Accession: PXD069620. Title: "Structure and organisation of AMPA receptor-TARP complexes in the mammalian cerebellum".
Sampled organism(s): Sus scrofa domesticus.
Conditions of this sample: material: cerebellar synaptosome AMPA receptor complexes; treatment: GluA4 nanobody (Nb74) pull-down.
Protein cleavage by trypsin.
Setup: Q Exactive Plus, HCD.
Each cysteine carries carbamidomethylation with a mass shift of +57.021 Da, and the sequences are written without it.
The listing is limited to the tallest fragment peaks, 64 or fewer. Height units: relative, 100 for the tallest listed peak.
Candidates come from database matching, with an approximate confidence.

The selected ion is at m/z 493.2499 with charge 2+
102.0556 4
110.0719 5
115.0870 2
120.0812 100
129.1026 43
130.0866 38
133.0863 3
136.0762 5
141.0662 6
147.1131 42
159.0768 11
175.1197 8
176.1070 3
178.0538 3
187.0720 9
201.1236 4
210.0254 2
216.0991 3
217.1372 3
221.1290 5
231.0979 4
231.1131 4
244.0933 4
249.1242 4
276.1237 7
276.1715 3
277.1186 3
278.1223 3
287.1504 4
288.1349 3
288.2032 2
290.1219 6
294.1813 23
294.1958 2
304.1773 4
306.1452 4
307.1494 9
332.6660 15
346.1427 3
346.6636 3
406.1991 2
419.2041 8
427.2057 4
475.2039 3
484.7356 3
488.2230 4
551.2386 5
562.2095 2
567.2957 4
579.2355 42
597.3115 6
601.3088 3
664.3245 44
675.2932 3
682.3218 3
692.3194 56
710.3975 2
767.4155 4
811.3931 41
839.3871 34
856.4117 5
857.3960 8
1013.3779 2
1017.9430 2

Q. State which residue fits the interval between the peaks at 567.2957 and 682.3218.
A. Peak-to-peak difference 115.0261; matches aspartate (D), residue mass 115.0269.

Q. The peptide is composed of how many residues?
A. 7 residues long.

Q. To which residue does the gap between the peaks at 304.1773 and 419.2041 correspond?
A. The difference is 115.0268, which corresponds to aspartate (D), residue mass 115.0269.

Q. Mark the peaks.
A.
120.08 imm F
129.10 y1-H2O
130.09 y1-NH3
147.11 y1
276.17 y2-H2O
287.15 b2-NH3
290.12 b4++
294.18 y2
304.18 b2
346.66 b5++
419.20 b3
484.74 p-NH3++
551.24 a4
562.21 b4-NH3
567.30 y4
579.24 b4
664.32 a5
675.29 b5-NH3
682.32 y5
692.32 b5
811.39 a6
839.39 b6

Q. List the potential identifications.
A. FRDCLFK
Certainty: fairly confident

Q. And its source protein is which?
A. Inositol 1,4,5-trisphosphate receptor (ITPR2, A0A4X1VIX3), residues 231 to 237 (not unique: other genes encoding it, 7).

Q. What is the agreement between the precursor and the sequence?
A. +0.1 ppm, based on a calculated m/z of 493.2498.

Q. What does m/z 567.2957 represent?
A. The m/z 567.2957 peak is y4, meaning the last 4 residues (CLFK), charge 1+.

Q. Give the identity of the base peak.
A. The peak at m/z 120.0812 is imm F: the immonium ion of phenylalanine.